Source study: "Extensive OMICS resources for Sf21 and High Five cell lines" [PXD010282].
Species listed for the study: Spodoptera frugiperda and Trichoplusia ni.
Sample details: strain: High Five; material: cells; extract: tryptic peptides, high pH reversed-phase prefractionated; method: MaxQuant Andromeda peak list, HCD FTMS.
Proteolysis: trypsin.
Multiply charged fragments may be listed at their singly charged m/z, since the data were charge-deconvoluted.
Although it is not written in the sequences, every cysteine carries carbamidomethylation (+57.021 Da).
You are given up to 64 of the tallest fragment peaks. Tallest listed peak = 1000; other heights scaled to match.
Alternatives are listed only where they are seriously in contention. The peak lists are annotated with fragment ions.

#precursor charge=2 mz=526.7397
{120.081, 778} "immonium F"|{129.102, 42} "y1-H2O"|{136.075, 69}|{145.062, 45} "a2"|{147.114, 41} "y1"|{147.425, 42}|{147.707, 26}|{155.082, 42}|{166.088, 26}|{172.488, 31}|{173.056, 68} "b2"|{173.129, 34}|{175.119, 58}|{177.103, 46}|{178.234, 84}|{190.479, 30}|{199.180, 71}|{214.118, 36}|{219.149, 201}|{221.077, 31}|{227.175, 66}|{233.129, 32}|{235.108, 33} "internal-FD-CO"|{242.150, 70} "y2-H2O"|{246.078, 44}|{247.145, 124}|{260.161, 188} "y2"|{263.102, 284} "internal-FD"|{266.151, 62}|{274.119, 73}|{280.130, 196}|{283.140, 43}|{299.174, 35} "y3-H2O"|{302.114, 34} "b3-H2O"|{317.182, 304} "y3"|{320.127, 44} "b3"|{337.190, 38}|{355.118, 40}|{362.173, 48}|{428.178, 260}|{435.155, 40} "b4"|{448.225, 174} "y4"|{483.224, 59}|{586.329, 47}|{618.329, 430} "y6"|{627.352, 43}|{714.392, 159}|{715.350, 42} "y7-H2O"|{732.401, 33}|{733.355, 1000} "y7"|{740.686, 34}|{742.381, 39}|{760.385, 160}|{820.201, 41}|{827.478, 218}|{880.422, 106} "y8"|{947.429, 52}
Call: DGFDGLMGP(ox)K
Conf.: highly likely, 90%
Alternative assignments: DGFDGLM(ox)GPK, less likely, 10%
Localization is not certain.
Chemical formula: C45H69N11O16S; Calculated mass: 1051.4644 Da; Mass error: +0.4 ppm; Species: Trichoplusia ni; Order taken from the database: D1-G2, G5-L6